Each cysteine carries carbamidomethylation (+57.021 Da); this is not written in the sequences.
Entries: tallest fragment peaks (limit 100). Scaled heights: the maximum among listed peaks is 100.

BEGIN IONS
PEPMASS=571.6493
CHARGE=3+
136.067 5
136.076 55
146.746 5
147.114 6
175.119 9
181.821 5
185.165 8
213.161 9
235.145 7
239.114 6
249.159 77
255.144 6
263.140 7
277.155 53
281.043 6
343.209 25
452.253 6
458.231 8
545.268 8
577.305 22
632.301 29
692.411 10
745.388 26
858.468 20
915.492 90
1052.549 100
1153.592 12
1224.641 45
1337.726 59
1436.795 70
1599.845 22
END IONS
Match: IYVLATHGLLSSDAPR
Estimated confidence: very high
Also possible: none in contention
Mods: none
Chemical formula: C77H125N21O23
Theoretical neutral mass: 1711.9257 Da
Intensity explained: 95%
Peak identities: 136.076 [imm. Y], 175.119 [y1], 185.165 [internal-VL-28], 213.161 [internal-VL], 235.145 [internal-YV-28], 239.114 [internal-TH], 249.159 [a2], 255.144 [y2-17], 263.140 [internal-YV], 277.155 [b2], 343.209 [y3], 458.231 [y4], 545.268 [y5], 577.305 [y11^2+], 632.301 [y6], 745.388 [y7], 858.468 [y8], 915.492 [y9], 1052.549 [y10], 1153.592 [y11], 1224.641 [y12], 1337.726 [y13], 1436.795 [y14], 1599.845 [y15]

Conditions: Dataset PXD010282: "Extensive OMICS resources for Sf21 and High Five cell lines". The study's record names Spodoptera frugiperda and Trichoplusia ni. Cleaved with trypsin. The peak lists were processed by MaxQuant, which moves fragments of known charge to their 1+ m/z.